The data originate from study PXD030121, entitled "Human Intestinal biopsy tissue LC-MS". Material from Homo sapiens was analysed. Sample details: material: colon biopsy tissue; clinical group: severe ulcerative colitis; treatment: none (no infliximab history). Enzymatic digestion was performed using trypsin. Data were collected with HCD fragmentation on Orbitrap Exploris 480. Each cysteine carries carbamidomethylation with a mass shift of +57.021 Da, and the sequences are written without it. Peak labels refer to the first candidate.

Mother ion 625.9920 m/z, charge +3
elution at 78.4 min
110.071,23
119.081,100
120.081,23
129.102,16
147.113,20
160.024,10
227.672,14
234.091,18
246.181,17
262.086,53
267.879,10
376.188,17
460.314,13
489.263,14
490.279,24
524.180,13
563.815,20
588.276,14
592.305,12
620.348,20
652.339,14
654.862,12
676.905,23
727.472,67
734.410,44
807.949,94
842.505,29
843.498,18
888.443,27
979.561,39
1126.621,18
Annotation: 147.113 [y1 +K], 246.181 [y2 +V], 460.314 [y4 +TL], 727.472 [y7 +PAV], 842.505 [y8 +D], 979.561 [y9 +H], 490.279 [y9++], 1126.621 [y10 +F], 563.815 [y10++], 620.348 [y11++ +L], 676.905 [y12++ +I], 734.410 [y13++ +D], 807.949 [y14++ +F], 262.086 [b2 +TC], 524.180 [b4 +FD], 129.102 [y1-H2O], 234.091 [a2], 376.188 [FDI internal], 110.071 [imm. H], 120.081 [imm. F]
Interpretation: TCFDILFHDPAVTLVK, 99%
Modified residues: only the fixed ones; Formula: C87H134N20O24S; Calculated mass: 1874.9601 Da; Bonds covered: 11 of 15; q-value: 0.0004; Precursor neutral mass: 1874.954 Da; Cleavage: one end was not made by the enzyme; Order not shown by the fragments: T1-C2, P10-V12, T13-L14